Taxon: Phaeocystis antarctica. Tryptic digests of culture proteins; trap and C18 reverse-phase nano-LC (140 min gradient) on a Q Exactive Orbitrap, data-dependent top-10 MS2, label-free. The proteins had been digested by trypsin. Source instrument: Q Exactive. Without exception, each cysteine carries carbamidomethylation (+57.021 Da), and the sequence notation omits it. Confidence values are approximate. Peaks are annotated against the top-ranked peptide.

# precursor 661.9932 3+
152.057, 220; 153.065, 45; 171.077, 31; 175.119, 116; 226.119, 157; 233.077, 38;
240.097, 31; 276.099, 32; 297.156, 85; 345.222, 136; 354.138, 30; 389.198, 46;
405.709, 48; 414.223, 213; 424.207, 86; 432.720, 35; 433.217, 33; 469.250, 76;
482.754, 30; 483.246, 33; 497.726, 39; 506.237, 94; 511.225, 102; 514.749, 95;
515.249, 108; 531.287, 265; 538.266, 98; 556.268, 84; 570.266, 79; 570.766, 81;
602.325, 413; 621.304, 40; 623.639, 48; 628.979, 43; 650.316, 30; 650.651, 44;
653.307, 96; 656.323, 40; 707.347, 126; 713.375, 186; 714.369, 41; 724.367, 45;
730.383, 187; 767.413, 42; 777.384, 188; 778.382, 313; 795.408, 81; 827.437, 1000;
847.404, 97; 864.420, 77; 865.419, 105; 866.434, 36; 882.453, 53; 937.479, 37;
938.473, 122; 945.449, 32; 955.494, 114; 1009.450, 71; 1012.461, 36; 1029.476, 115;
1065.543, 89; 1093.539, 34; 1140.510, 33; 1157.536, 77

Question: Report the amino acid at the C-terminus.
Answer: R (arginine).

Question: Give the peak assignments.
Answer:
175.119	y1
226.119	internal QP
240.097	b2-NH3
276.099	internal M(ox)Q
297.156	internal PQA
345.222	y3
354.138	b3-H2O
389.198	b7-H2O^2
405.709	y8-NH3^2
414.223	y8^2
432.720	b8-H2O^2
433.217	b8-NH3^2
469.250	y9-H2O^2
506.237	b9-H2O^2
511.225	b4-NH3
515.249	b9^2
531.287	y5
570.266	b10-H2O^2
570.766	b10-H2O^2 M+1
602.325	y6
656.323	parent-NH3^3
707.347	b6-NH3
724.367	b6
730.383	y7
767.413	a7
778.382	b7-NH3
795.408	b7
827.437	y8
864.420	y16^2
865.419	b8-NH3
937.479	y9-H2O
938.473	y9-NH3
955.494	y9
1012.461	b9-NH3
1029.476	b9
1093.539	b10-CH4SO
1140.510	b10-NH3
1157.536	b10

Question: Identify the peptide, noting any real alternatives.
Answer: QQDRPVASM(ox)QPQAGEAVR [0.99]

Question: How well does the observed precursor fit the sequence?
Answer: With a calculated m/z of 661.9937, the error comes to -0.7 ppm.